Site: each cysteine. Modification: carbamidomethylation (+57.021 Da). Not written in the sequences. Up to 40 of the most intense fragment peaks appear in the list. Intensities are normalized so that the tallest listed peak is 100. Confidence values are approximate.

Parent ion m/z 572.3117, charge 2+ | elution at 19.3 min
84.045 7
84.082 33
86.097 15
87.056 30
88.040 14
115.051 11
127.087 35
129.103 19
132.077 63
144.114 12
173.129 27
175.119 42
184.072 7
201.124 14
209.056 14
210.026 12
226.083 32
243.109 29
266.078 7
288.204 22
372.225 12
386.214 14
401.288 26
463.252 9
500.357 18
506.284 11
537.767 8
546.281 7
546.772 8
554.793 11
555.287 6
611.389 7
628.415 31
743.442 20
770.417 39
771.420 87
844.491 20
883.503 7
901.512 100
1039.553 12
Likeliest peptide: NQGTDQVILR
Match confidence: 99%
Mods: none; Elemental formula: C47H82N16O17; Source protein: Haemolysin-type calcium binding-related domain-containing protein (NITINOP_3209, A0A0S4KVM6)
Peak identities:
84.045 7 imm. Q-NH3
84.082 33 ?
86.097 15 imm. L/I
87.056 30 a1
88.040 14 imm. D
115.051 11 ?
127.087 35 ?
129.103 19 ?
132.077 63 ?
144.114 12 ?
173.129 27 ?
175.119 42 y1
184.072 7 ?
201.124 14 ?
209.056 14 ?
210.026 12 ?
226.083 32 b2-NH3
243.109 29 b2
266.078 7 ?
288.204 22 y2
372.225 12 y6²⁺
386.214 14 ?
401.288 26 y3
463.252 9 ?
500.357 18 y4
506.284 11 y9-H2O²⁺
537.767 8 ?
546.281 7 ?
546.772 8 ?
554.793 11 ?
555.287 6 ?
611.389 7 y5-NH3
628.415 31 y5
743.442 20 y6
770.417 39 ?
771.420 87 ?
844.491 20 y7
883.503 7 y8-H2O
901.512 100 y8
1039.553 12 ?

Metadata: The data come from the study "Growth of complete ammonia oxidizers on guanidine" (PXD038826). The origin of the sample is Candidatus Nitrospira inopinata. Proteolytic enzyme: trypsin. For these measurements the instrument was Q Exactive HF and fragmentation was done by HCD.